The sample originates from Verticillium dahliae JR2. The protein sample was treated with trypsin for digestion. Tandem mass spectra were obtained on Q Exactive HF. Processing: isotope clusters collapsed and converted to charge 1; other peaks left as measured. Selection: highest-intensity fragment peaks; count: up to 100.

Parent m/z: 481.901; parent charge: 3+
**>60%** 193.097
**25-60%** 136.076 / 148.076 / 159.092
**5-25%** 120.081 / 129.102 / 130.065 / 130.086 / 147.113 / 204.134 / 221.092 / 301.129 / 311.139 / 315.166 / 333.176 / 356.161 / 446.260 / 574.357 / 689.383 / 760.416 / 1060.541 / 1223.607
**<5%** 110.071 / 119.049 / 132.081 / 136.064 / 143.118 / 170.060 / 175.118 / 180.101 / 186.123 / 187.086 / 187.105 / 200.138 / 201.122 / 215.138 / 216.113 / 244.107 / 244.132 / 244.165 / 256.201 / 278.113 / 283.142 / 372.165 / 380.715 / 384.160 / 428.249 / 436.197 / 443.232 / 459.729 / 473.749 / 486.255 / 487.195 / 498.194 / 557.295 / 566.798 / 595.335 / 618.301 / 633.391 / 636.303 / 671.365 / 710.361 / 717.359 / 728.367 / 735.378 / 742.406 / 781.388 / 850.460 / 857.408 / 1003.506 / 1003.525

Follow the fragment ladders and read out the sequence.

The 3+ precursor ion, m/z 481.901, has neutral mass 1442.681 Da.

The y ions, taken from the C-terminus, build up from water plus a proton (19.018):
y1 147.113: +128.095 = K
y2 204.134: +57.021 = G
y3 333.176: +129.042 = E
y4 446.260: +113.084 = L/I
y5 574.357: +128.097 = K
y6 689.383: +115.026 = D
y7 760.416: +71.033 = A
y9 1003.525: +243.109 = a gap that could be D + K, or G + W
y10 1060.541: +57.016 = G
y11 1223.607: +163.066 = Y
What is left from the last y ion to MH+: 220.08 = Y with the terminal +57.02

Start at 1.007 (a proton) and follow the b series from the N-terminus:
b1 221.092: +220.085 = Y with the terminal +57.02
b2 384.160: +163.068 = Y
b? 498.194: +114.034 = tentatively N, or G + G

From b 498.194, y 1003.525 and the neutral mass: 57.02 = G
From b 498.194, y 760.416 and the neutral mass: 186.09 = W

Match: (+57.02)-YYGGWADKIEGK, calculated mass 1442.683 Da. The ladders do not distinguish L from I.

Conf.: strong, 90%
Annotated peaks: {"y1+": 147.113, "y2+": 204.134, "y3+": 333.176, "y4+": 446.260, "y5+": 574.357, "y6+": 689.383, "y7+": 760.416, "y7++": 380.715, "y8++": 473.749, "y9+": 1003.525, "y10+": 1060.541, "y11+": 1223.607, "b1+": 221.092, "b2+": 384.160, "b4+": 498.194, "y1-H2O+": 129.102, "y1-NH3+": 130.086, "y2-H2O+": 186.123, "y2-NH3+": 187.105, "y3-H2O+": 315.166, "y4-H2O+": 428.249, "y6-H2O+": 671.365, "y7-H2O+": 742.406, "a1+": 193.097, "a2+": 356.161, "GW-CO internal": 216.113, "GW internal": 244.107, "YGG internal": 278.113, "GGW internal": 301.129, "GGWA internal": 372.165, "DKIE internal": 486.255, "immonium Y": 136.076, "immonium W": 159.092}